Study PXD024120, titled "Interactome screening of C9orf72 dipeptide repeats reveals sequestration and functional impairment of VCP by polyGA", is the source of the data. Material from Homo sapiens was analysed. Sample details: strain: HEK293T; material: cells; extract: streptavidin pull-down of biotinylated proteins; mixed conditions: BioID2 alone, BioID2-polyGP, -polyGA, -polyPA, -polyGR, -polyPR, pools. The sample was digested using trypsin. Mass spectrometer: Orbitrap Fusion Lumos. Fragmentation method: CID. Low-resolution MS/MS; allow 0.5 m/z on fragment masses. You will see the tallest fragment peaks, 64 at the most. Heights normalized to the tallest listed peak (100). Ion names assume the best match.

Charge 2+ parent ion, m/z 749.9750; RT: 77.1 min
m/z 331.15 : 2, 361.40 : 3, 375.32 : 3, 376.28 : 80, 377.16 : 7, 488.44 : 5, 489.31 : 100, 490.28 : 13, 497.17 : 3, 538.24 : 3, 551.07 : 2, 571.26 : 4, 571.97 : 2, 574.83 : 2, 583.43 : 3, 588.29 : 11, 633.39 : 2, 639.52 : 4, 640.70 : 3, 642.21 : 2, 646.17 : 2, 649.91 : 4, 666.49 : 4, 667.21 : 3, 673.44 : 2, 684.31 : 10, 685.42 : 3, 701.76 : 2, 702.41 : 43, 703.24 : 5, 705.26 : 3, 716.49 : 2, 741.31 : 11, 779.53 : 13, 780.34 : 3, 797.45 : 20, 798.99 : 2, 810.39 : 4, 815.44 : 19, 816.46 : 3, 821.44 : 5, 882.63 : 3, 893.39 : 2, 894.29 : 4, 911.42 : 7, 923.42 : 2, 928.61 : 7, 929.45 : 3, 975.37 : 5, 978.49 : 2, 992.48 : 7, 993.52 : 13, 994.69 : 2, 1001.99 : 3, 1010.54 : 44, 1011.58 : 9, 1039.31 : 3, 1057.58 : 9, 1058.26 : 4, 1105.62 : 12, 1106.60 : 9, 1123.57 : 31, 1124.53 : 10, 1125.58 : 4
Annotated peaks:
  376.28 y_1
  489.31 y_2
  588.29 y_3
  702.41 y_4
  815.44 y_5
  928.61 y_6
  1057.58 y_7
  649.91 y_9^2+
  571.26 b_5
  684.31 b_6
  797.45 b_7
  911.42 b_8
  1010.54 b_9
  1123.57 b_10
  667.21 b_6-17
  779.53 b_7-18
  893.39 b_8-18
  992.48 b_9-18
  993.52 b_9-17
  1105.62 b_10-18
  377.16 y_1 isotope
  490.28 y_2 isotope
  703.24 y_4 isotope
  816.46 y_5 isotope
  929.45 y_6 isotope
  994.69 b_9-17 isotope
  1011.58 b_9 isotope
  1124.53 b_10 isotope
Potential peptides:
- TVLQELINVLK[+229.1629] - 99%
Molecular formula: C66[13C]4H124N15[15N]O19
Calculated monoisotopic mass: 1497.9333 Da
Precursor mass error: +1.4 ppm
Explained intensity: 80%
Cleavages seen: 8 of 10
Taxon: Homo sapiens
Order taken from the database: T1-V2, L3-Q4